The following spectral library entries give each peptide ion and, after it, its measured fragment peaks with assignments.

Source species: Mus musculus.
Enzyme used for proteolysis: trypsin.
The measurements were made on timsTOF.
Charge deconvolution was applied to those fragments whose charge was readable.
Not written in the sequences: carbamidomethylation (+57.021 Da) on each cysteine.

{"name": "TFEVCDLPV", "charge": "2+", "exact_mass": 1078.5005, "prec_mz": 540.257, "peaks": [[84.045, 6, "imm E-H2O"], [84.081, 5], [86.097, 89, "imm L/I"], [87.056, 3], [88.040, 3, "imm D"], [101.071, 5], [102.055, 4, "imm E"], [110.072, 6], [117.103, 3], [120.081, 22, "imm F"], [129.102, 8], [130.065, 2], [130.086, 2], [132.102, 13], [133.043, 4, "imm C(cam)"], [136.076, 21], [143.118, 5], [147.113, 3], [157.133, 3], [159.092, 3], [166.086, 3], [169.134, 5], [173.128, 4], [183.113, 2], [183.149, 3, "internal-LP-CO"], [185.165, 2], [187.108, 3], [193.097, 3], [197.129, 3, "y2-H2O"], [199.180, 7], [201.123, 5, "internal-EV-CO"], [211.144, 2, "internal-LP"], [215.139, 100, "y2"], [221.128, 16, "a2"], [223.108, 3], [227.175, 5], [229.118, 4, "internal-EV"], [231.170, 4], [249.123, 11, "b2"], [260.106, 3, "internal-VC"], [276.064, 10, "internal-CD"], [277.117, 3, "internal-FE"], [326.167, 3], [343.197, 3], [360.154, 2, "b3-H2O"], [371.138, 2, "internal-EVC-H2O"], [375.133, 6, "internal-VCD"], [378.165, 13, "b3"], [389.148, 5, "internal-EVC"], [440.250, 9], [459.218, 2], [463.289, 3], [472.186, 2], [474.701, 2], [477.235, 5, "b4"], [638.259, 5], [752.290, 3, "b6"], [759.370, 4], [819.461, 4], [820.394, 10], [848.392, 10], [919.474, 4], [965.419, 7], [979.486, 5]]}
Certainty: 98%